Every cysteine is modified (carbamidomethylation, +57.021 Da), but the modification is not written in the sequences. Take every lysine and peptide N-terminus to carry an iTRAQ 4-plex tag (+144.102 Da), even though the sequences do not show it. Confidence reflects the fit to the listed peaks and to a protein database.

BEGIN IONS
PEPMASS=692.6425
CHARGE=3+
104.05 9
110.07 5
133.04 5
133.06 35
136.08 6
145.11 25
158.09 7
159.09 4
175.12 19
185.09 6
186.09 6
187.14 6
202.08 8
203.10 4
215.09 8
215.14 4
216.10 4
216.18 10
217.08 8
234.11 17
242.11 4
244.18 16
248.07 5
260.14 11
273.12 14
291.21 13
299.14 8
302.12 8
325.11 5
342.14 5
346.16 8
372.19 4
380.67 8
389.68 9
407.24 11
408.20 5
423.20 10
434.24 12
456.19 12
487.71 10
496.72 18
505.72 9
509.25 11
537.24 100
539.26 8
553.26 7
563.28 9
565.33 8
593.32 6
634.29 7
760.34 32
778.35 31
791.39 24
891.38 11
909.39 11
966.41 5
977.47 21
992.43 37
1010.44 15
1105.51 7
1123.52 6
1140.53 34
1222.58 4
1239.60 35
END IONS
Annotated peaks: 104.05 is immonium M, 133.04 is immonium C(cam), 133.06 is y1, 136.08 is immonium Y, 145.11 is whole tag, 158.09 is int. NA-CO, 185.09 is int. TT-H2O, 186.09 is int. NA, 187.14 is int. TI-CO, 202.08 is int. SN, 203.10 is int. TT, 215.14 is int. TI, 216.10 is y2-H2O, 217.08 is y2-NH3, 234.11 is y2, 242.11 is int. PGS, 248.07 is int. SC, 260.14 is b1, 273.12 is int. SNA, 372.19 is int. VSNA, 423.20 is b2, 509.25 is a3, 537.24 is b3, 634.29 is b4, 760.34 is b6-H2O, 778.35 is b6, 891.38 is b7-H2O, 909.39 is b7, 992.43 is b8-H2O, 1010.44 is b8, 1105.51 is b9-H2O, 1123.52 is b9, 1222.58 is b10
Putative peptide: DYNPGSMTIVSNASCTTN
Confidence: very strong, 99%
Precursor mass error: -0.0 ppm; Intensity explained: 57%; Cleavages seen: 11 of 17; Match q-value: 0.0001; Organism: Mus musculus; Precursor neutral mass: 2074.906 Da; Termini: one end was not made by the enzyme; Residues the ladder does not order: G5-S6, S11-T16

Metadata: The sample material stems from Mus musculus. Sample details: material: sperm; itraq mix: Cmtm4 knockout and wild type. Digestion of the proteins employed trypsin. The experiment used Q Exactive as its mass spectrometer.